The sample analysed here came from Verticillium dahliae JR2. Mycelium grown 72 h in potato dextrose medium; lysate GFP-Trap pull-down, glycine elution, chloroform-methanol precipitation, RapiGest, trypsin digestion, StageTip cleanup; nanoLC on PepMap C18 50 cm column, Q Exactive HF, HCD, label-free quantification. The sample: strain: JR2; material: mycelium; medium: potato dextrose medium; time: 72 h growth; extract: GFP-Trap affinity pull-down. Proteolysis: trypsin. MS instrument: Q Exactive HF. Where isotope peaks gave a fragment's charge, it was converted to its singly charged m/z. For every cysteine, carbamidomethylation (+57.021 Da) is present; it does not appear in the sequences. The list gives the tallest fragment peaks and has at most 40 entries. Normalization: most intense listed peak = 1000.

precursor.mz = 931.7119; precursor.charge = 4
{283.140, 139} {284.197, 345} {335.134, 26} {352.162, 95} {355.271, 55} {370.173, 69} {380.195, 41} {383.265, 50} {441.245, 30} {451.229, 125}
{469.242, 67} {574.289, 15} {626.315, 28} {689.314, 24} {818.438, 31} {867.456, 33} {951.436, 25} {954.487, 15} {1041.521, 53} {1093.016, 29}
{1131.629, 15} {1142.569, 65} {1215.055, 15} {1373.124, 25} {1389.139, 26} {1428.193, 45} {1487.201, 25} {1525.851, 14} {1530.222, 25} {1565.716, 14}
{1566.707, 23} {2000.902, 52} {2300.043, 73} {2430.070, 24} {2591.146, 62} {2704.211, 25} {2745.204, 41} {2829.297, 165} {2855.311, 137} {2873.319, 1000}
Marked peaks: y6 626.315, y9 +GAL 867.456, y10 +S 954.487, y11 +S 1041.521, y12 +T 1142.569, y19^2+ 951.436, y20 +V 2000.902, y22^2+ +AL 1093.016, y23 +D 2300.043, y24^2+ +E 1215.055, y28 2873.319, y30^2+ +SV 1530.222, b3 +VAI 284.197, b4 +V 383.265, y10-NH3^2+ 469.242, y28-H2O 2855.311, a4 355.271, int. PNA 283.140, int. PNAS 370.173, int. PALYE 574.289, int. PALYED 689.314
Best candidate: VAIVPNASVPALYEDALVYETGSAITSSGALTAYSGK plus a calcium ion in place of two protons (+37.947 Da), site not determined
Match confidence: tentative
Observed mass: 3722.818 Da